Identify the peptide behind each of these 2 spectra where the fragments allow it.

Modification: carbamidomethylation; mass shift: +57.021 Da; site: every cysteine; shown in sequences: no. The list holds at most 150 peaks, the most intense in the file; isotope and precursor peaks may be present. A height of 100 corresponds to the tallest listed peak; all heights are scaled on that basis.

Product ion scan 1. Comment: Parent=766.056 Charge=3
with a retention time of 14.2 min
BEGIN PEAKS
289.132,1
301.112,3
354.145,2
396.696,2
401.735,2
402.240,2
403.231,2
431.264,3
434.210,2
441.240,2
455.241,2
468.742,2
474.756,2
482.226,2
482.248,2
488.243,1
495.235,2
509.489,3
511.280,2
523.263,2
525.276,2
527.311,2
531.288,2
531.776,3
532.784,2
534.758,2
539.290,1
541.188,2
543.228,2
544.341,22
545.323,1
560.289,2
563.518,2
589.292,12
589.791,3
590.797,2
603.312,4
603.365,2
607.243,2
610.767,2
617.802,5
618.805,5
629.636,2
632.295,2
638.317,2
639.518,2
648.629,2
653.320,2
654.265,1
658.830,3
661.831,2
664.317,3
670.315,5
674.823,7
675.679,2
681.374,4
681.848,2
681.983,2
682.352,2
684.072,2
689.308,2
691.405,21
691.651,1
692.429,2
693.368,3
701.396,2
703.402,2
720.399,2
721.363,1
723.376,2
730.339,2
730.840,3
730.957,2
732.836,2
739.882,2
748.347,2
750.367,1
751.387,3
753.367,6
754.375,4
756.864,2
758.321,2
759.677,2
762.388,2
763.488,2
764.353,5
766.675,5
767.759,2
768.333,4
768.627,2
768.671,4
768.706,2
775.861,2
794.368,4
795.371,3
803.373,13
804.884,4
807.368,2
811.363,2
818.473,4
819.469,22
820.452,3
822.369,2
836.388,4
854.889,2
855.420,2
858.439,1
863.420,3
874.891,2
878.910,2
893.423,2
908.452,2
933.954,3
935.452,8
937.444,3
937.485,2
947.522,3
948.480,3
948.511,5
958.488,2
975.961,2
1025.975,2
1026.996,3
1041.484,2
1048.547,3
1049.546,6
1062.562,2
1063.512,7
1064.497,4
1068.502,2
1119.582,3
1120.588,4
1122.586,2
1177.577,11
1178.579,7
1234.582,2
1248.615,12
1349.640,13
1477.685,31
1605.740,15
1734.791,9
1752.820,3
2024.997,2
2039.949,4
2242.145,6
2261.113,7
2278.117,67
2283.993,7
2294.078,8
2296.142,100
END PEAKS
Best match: none found

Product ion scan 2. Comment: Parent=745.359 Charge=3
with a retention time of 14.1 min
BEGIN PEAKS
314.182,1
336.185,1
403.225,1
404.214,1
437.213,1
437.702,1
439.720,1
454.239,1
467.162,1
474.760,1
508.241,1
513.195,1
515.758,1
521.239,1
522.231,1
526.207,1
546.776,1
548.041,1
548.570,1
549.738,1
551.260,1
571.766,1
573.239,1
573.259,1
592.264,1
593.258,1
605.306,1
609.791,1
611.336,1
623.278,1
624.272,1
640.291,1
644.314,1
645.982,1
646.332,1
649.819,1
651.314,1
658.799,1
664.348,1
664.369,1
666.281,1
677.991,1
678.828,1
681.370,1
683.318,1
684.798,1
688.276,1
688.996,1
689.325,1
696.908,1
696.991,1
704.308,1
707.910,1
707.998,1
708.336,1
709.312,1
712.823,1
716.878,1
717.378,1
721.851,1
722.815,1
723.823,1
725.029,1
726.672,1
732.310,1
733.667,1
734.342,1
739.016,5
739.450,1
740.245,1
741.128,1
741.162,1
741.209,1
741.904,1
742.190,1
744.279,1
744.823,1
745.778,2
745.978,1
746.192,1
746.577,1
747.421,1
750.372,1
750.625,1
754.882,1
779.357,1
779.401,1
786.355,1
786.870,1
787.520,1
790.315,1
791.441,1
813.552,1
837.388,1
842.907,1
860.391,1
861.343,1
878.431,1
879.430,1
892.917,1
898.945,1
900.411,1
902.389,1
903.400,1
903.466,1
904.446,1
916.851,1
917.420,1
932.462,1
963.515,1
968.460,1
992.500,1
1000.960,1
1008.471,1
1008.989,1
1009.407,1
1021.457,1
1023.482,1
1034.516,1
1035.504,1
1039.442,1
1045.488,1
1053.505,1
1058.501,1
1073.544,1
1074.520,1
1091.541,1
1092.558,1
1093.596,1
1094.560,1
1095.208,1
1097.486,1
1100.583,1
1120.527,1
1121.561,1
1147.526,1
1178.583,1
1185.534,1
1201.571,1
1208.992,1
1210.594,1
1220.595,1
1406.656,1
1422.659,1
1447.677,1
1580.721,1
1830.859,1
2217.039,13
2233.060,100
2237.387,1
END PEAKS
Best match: KEDAEN(deam)LAAAQRDAVDFDVR
Reliability: 25%
Close rivals: KEDAENLAAAQRDAVDFDVR with an M+1 precursor, probability 5%; something unlisted, probability 70%
Fragment matches for the leading candidate: 651.314 -> y5, 750.372 -> y6 +V, 1092.558 -> y9 +RDA, 546.776 -> y9^2, 1220.595 -> y10 +Q, 646.332 -> y11^2 +A, 1053.505 -> y19^2, 573.259 -> b5, 688.276 -> b6 +N(deam), 571.766 -> b11^2, 649.819 -> b12^2 +R, 1074.520 -> y9-18, 734.342 -> b14-17^2, 1021.457 -> b19-18^2

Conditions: The sample is from Homo sapiens. Proteins were digested with trypsin. Fragmentation: CID; instrument: timsTOF Pro.